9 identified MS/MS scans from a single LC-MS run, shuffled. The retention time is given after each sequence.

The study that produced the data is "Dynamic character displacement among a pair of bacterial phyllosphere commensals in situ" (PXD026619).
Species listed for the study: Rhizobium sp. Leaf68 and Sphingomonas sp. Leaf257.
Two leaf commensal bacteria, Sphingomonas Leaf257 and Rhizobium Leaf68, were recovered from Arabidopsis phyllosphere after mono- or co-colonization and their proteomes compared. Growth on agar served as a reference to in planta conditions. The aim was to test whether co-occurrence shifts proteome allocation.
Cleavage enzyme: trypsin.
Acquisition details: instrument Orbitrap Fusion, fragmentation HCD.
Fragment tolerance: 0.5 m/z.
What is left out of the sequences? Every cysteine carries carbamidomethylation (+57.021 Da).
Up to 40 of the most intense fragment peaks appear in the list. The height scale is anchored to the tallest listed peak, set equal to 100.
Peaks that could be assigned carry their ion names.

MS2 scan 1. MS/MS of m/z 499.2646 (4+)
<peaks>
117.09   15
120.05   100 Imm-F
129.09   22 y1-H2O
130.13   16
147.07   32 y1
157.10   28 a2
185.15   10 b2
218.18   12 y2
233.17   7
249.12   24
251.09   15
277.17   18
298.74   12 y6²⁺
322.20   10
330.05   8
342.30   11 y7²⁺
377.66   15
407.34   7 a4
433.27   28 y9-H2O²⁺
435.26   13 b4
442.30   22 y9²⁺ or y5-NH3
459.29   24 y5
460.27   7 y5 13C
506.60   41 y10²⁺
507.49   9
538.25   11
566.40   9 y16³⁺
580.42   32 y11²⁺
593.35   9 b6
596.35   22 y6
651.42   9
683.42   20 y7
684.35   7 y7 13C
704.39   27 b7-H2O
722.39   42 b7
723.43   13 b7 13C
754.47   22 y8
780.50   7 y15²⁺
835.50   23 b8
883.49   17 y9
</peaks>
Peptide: ALLHASELFEEASHGALAK
Conf.: 99%
RT (min): 75.5

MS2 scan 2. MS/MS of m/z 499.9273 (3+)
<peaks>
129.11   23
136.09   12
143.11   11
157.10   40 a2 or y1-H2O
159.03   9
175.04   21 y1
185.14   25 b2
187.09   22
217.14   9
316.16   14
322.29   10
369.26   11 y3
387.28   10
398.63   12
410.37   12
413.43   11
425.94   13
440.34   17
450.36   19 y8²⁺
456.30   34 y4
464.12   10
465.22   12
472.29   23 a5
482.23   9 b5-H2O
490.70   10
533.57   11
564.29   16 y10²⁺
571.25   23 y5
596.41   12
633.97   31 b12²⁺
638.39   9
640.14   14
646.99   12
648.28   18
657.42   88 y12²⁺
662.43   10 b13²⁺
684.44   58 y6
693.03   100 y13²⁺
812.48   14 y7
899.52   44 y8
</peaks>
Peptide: IAGEEVSKLDSHGR
Conf.: 99%
RT (min): 24.0

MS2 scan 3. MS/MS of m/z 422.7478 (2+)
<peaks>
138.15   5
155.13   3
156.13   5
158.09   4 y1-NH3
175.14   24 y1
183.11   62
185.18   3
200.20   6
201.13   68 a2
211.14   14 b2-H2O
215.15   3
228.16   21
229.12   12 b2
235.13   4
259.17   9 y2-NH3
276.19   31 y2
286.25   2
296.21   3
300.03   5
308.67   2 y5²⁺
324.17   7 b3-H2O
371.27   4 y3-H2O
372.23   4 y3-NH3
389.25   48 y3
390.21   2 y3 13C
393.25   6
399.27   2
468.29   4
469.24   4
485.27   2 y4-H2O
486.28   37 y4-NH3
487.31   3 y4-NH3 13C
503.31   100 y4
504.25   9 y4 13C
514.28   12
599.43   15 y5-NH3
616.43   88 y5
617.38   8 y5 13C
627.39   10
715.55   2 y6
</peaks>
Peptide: EVLNLTR
Conf.: 99%
RT (min): 39.4

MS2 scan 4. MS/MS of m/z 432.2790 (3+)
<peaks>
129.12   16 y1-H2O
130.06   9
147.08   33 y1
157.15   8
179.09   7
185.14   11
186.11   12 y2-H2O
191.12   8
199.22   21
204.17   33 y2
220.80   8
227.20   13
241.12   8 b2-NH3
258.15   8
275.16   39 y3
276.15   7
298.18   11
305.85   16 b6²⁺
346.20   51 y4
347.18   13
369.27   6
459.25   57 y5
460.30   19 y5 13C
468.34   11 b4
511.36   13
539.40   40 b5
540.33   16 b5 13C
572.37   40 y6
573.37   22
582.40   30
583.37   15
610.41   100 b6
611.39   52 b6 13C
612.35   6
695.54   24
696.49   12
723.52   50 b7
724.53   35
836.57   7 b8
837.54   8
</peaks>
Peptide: TRPIAAIILAAGK
Conf.: 99%
RT (min): 72.3

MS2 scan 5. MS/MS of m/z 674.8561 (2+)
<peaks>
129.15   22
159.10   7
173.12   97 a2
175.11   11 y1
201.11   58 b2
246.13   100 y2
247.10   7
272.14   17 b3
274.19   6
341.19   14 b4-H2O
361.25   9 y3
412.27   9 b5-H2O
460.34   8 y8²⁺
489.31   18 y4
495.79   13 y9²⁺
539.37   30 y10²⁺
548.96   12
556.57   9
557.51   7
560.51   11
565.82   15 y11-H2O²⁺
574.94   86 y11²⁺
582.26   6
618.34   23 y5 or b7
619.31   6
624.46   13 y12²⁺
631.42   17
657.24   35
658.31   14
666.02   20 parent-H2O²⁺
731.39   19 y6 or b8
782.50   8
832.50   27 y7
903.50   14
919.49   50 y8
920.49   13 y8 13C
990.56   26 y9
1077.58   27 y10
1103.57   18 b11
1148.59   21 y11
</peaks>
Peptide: TVASASTLEKDAR
Conf.: 99%
RT (min): 25.8

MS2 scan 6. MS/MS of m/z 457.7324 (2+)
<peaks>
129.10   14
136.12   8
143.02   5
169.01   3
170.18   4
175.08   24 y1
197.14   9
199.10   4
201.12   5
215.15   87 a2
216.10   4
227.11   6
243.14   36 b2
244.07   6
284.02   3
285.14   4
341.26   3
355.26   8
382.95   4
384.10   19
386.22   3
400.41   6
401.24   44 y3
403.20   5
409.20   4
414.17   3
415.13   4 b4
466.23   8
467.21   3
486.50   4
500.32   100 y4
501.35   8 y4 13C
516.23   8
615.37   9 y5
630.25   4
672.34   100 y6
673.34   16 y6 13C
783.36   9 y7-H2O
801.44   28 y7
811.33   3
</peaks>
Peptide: LEGDVPER
Conf.: 99%
RT (min): 19.9

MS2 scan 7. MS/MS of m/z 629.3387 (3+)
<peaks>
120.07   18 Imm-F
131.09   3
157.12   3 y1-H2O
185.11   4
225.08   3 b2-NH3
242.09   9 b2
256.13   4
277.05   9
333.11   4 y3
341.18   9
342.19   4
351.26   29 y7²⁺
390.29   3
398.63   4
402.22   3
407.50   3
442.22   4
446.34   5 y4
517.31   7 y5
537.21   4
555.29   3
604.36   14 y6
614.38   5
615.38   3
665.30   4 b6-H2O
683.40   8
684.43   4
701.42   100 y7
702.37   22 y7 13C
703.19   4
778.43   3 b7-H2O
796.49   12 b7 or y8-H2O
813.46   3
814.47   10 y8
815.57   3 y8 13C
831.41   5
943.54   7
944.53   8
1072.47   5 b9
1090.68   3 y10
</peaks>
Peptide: IQPNETLFEIPSALASR
Conf.: 99%
RT (min): 99.7

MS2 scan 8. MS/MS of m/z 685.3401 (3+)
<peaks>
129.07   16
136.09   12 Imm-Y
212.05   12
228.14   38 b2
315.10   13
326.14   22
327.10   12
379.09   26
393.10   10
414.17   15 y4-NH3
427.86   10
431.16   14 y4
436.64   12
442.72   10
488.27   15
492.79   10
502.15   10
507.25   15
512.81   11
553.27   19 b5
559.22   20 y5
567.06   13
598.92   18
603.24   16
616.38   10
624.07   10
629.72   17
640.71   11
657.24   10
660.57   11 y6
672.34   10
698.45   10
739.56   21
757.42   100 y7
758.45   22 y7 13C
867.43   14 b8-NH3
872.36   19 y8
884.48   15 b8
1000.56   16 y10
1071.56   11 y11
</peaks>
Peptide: LNPNNPYAVAGADPTQNAAR
Conf.: 99%
RT (min): 45.9

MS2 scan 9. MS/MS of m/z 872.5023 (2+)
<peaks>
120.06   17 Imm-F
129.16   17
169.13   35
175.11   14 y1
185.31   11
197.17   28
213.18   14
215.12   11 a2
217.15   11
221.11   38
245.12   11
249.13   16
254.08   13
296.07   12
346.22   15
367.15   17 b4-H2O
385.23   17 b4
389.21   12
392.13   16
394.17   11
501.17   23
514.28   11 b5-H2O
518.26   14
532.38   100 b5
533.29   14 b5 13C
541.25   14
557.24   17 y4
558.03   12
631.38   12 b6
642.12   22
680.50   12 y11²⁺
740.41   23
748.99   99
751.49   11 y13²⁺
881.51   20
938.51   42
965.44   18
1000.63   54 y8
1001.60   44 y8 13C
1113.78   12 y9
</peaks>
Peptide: EIAAFVLPFAKPVWR
Conf.: 99%
RT (min): 103.4